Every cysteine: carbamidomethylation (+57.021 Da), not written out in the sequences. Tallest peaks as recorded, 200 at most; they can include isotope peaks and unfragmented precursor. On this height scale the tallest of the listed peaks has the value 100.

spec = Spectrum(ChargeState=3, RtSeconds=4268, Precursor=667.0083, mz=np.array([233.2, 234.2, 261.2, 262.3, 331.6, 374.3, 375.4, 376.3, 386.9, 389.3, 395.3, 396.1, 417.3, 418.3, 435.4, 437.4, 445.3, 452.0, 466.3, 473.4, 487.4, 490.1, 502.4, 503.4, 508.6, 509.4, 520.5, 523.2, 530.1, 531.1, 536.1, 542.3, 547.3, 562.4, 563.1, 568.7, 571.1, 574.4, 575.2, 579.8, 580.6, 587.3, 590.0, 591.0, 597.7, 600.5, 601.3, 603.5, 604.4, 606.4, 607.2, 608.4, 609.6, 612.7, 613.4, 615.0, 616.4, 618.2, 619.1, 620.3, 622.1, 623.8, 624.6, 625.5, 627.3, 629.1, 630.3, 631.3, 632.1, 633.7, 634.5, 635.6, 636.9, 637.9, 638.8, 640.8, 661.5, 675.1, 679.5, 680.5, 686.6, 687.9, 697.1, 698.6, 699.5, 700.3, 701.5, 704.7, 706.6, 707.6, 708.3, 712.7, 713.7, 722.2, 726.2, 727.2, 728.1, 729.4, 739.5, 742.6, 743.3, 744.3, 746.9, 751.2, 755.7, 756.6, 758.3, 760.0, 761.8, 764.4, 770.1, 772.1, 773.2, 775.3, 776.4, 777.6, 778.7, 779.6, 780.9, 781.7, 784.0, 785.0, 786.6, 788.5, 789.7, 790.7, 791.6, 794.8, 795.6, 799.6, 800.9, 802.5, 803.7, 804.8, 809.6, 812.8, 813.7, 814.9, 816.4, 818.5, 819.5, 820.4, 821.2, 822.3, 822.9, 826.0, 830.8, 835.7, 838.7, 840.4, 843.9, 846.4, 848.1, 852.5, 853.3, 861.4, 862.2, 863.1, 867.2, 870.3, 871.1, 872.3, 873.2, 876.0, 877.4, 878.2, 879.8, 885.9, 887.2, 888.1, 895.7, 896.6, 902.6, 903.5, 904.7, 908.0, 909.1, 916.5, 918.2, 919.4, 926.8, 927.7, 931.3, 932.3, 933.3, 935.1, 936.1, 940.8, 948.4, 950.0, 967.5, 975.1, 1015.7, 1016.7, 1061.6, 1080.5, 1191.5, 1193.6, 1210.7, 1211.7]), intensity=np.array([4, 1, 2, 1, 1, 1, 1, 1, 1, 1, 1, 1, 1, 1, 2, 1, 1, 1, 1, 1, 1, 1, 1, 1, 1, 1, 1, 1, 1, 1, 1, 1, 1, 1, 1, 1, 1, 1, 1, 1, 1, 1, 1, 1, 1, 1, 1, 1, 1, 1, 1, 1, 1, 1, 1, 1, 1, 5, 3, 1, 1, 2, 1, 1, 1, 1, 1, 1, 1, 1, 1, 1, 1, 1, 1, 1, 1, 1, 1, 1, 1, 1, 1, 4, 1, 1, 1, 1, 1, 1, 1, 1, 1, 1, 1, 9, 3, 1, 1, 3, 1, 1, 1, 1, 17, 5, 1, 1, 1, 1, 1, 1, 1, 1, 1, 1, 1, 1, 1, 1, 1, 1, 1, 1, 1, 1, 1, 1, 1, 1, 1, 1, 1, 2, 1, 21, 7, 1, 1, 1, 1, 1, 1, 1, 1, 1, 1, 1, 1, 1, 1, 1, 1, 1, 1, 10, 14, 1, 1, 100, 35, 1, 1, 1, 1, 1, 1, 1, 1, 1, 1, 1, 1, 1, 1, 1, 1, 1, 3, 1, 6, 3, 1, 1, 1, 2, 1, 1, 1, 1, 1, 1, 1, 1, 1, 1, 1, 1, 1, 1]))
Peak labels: y11 2+ (698.6); y12 2+ (727.2); y13 2+ (755.7); y14 2+ (812.8); y15 2+ (870.3); y16 2+ (926.8); b2 (261.2); a2 (233.2); y15-H2O 2+ or y15-NH3 2+ (861.4)
Interpretation: FLDNGGCGYILKPEFLR (0.99)
Theoretical neutral mass: 1998.0033 Da
Error: -0.1 ppm
Matched intensity: 51%
Cleavages seen: 6 of 16
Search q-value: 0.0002
Source protein: 1-phosphatidylinositol 4,5-bisphosphate phosphodiesterase zeta-1 (PLCZ1, Q2VRL0)
Species: Gallus gallus
Residues the ladder does not order: C7-R17

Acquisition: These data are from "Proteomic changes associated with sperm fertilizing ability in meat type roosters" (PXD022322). Organism: Gallus gallus. Sample details: material: spermatozoa. Protease used: trypsin. Measured on LTQ Orbitrap Velos. Low-resolution MS/MS; allow 0.5 m/z on fragment masses.